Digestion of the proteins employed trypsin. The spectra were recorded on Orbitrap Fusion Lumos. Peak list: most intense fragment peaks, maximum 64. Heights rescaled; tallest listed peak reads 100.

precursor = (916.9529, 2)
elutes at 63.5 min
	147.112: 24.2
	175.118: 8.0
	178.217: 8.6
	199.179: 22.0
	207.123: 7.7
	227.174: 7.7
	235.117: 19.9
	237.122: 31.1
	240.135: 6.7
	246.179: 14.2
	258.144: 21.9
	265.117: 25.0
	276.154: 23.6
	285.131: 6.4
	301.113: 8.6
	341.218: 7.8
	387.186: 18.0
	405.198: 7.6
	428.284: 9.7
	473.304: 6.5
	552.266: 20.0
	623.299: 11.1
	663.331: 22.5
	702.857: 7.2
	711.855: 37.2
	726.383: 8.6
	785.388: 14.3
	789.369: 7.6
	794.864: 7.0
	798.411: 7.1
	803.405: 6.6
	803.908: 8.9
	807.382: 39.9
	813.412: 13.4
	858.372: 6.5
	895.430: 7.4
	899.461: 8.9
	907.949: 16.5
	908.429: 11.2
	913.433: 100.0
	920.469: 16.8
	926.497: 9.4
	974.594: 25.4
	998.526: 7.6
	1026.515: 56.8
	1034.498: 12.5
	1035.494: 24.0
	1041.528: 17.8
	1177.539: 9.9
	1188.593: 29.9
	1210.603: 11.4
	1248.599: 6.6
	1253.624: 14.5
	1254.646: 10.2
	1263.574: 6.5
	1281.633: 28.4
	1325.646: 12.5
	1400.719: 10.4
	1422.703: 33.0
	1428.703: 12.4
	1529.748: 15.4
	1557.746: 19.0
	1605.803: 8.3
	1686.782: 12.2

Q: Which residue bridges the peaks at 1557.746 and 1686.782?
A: Gap: 129.036 | Match: glutamate (E) | Residue mass: 129.043

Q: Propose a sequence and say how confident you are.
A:
  SRGPATVEDLPSAFEEK | 99%

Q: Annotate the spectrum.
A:
- y(1), 147.112
- y(2), 276.154
- y(3), 405.198
- y(4), 552.266
- y(5), 623.299
- y(7), 807.382
- y(8), 920.469
- y(9), 1035.494
- b(8), 798.411
- b(9), 913.433
- b(10), 1026.515
- b(12), 1210.603
- b(13), 1281.633
- b(14), 1428.703
- b(15), 1557.746
- b(16), 1686.782
- y(2)-H2O, 258.144
- y(3)-H2O, 387.186
- y(7)-H2O, 789.369
- b(9)-H2O, 895.430
- a(10), 998.526
- a(14), 1400.719
- a(15), 1529.748
- p-H2O++, 907.949
- p-NH3++, 908.429

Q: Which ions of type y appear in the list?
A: y1, y2, y3, y4, y5, y7, y8 and y9.